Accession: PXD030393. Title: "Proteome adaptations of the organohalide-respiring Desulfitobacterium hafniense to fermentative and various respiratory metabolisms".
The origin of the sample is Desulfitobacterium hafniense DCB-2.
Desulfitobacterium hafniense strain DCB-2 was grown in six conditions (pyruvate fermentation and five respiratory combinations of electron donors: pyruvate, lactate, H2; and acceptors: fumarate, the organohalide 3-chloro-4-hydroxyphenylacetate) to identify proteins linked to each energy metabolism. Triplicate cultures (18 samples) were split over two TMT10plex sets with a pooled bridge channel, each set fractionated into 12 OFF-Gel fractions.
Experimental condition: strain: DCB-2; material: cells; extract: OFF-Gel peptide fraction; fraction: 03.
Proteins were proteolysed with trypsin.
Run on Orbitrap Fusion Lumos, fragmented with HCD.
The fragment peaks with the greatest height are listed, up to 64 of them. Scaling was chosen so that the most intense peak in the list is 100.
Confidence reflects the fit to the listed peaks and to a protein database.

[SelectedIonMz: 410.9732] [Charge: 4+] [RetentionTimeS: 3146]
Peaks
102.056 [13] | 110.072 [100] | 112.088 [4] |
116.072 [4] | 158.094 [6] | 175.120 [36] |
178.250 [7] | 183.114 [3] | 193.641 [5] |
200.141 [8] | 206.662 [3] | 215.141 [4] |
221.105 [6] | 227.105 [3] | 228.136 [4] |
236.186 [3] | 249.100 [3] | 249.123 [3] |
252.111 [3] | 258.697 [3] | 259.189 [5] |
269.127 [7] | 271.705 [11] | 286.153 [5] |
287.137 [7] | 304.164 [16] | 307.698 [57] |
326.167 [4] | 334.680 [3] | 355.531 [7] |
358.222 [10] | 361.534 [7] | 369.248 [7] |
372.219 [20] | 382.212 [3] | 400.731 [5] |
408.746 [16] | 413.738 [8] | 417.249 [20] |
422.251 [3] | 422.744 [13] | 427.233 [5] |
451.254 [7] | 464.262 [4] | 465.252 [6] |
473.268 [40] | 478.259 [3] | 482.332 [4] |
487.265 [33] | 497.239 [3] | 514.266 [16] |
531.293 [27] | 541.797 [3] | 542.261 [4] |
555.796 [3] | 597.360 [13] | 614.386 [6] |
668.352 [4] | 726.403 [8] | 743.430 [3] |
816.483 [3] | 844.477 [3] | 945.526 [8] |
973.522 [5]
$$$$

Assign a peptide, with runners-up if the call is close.
1. [TMT6plex]-RLDETEHNLER (prob. 0.99)

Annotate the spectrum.
175.120 y1 +R, 304.164 y2 +E, 417.249 y3 +L, 531.293 y4 +N, 668.352 y5 +H, 334.680 y5^2, 193.641 b1^2 +[TMT6plex]-R, 614.386 b3 +LD, 307.698 b3^2, 743.430 b4 +E, 372.219 b4^2, 844.477 b5 +T, 422.744 b5^2, 973.522 b6 +E, 487.265 b6^2, 555.796 b7^2 +H, 158.094 y1-NH3, 286.153 y2-H2O, 287.137 y2-NH3, 514.266 y4-NH3, 326.167 y5-NH3^2, 482.332 b2-NH3, 597.360 b3-NH3, 726.403 b4-NH3, 413.738 b5-H2O^2, 478.259 b6-H2O^2, 816.483 a5, 945.526 a6, 200.141 internal-NL-CO, 228.136 internal-NL, 252.111 internal-HN, 102.056 immonium E, 110.072 immonium H, 112.088 immonium R-NH3

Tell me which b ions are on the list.
b1, b3, b4, b5, b6 and b7.

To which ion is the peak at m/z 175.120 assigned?
The ion at m/z 175.120 is y1, corresponding to the last residue (R), charge 1+.

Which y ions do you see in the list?
y1, y2, y3, y4 and y5.

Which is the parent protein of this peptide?
Chromosome partition protein Smc (smc, Q24U48), residues 188 to 198.